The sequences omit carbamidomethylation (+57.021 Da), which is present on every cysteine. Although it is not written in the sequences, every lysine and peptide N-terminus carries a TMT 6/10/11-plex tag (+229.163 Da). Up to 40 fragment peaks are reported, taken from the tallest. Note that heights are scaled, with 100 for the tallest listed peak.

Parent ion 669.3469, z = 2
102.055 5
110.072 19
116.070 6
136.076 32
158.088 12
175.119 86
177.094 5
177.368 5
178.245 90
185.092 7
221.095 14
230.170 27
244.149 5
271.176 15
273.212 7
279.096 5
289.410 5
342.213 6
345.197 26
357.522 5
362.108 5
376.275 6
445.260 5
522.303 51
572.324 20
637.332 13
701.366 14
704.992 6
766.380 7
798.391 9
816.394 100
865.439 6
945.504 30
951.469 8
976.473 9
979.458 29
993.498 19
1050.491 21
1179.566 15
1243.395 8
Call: DQVEDYALR (confidence 0.99)
Modifications: only the fixed ones | Formula: C55[13C]4H93N14[15N]O20 | Error: -2.5 ppm | Intensity explained: 66% | Backbone bonds with an ion: 8 of 8 | Species: Homo sapiens
Peak identities: 102.055 (immonium E) | 136.076 (immonium Y) | 175.119 (y1) | 230.170 (cleaved tag) | 271.176 (y2-NH3) | 279.096 (internal DY) | 342.213 (y3-NH3) | 345.197 (b1) | 445.260 (a2) | 522.303 (y4) | 572.324 (b3) | 637.332 (y5) | 701.366 (b4) | 766.380 (y6) | 798.391 (b5-H2O) | 816.394 (b5) | 865.439 (y7) | 976.473 (y8-NH3) | 979.458 (b6) | 993.498 (y8) | 1050.491 (b7)

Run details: Taxonomy: Homo sapiens. Experimental condition: material: secretome (cell culture supernatant). The protease here was trypsin. Instrument | Q Exactive.